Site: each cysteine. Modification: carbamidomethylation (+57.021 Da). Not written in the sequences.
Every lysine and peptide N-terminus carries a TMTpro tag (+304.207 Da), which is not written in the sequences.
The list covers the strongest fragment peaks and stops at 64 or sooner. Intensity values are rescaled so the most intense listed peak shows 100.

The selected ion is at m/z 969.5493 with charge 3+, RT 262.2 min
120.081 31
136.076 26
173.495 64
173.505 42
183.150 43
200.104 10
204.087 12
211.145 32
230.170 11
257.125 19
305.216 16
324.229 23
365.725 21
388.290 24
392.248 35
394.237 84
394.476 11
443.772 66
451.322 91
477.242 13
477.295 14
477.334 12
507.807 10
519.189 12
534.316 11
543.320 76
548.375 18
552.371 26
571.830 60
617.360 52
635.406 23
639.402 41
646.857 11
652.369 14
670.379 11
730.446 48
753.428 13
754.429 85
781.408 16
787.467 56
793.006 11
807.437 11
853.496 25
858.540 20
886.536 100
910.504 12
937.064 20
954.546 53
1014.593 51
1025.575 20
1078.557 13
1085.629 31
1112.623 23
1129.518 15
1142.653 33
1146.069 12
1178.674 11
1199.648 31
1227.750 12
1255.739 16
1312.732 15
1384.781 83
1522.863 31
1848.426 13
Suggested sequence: SPQLGVQAGLEPILSSATVDSTK (0.99)
Mods: only the fixed ones
Formula: C115[13C]14H218N28[15N]4O42
Theoretical neutral mass: 2905.6257 Da
Precursor mass error: +0.1 ppm
Cleavages seen: 20 of 22
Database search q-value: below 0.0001
Source protein: Ankyrin repeat and LEM domain-containing protein 2 (Ankle2, Q6P1H6)
Organism: Mus musculus
Precursor neutral mass: 2905.626 Da
Identified fragments:
120.081 31 ?
136.076 26 ?
173.495 64 ?
173.505 42 ?
183.150 43 int. PI-CO
200.104 10 int. QA
204.087 12 ?
211.145 32 int. PI
230.170 11 ?
257.125 19 int. QAG
305.216 16 cleaved tag
324.229 23 int. PIL
365.725 21 ?
388.290 24 ?
392.248 35 b1
394.237 84 ?
394.476 11 ?
443.772 66 ?
451.322 91 y1
477.242 13 ?
477.295 14 ?
477.334 12 ?
507.807 10 ?
519.189 12 ?
534.316 11 ?
543.320 76 ?
548.375 18 ?
552.371 26 y2
571.830 60 ?
617.360 52 b3
635.406 23 ?
639.402 41 y3
646.857 11 ?
652.369 14 ?
670.379 11 ?
730.446 48 b4
753.428 13 y12-NH3^2+
754.429 85 y4
781.408 16 ?
787.467 56 b5
793.006 11 ?
807.437 11 ?
853.496 25 y5
858.540 20 a6
886.536 100 b6
910.504 12 ?
937.064 20 ?
954.546 53 y6
1014.593 51 b7
1025.575 20 y7
1078.557 13 ?
1085.629 31 b8
1112.623 23 y8
1129.518 15 ?
1142.653 33 b9
1146.069 12 ?
1178.674 11 ?
1199.648 31 y9
1227.750 12 a10
1255.739 16 b10
1312.732 15 y10
1384.781 83 b11
1522.863 31 y12
1848.426 13 ?

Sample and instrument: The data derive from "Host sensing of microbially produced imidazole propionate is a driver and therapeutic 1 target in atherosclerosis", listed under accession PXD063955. Sampled organism(s): Mus musculus. Digestion: trypsin. Fragmentation was carried out by HCD, with Orbitrap Fusion as the instrument.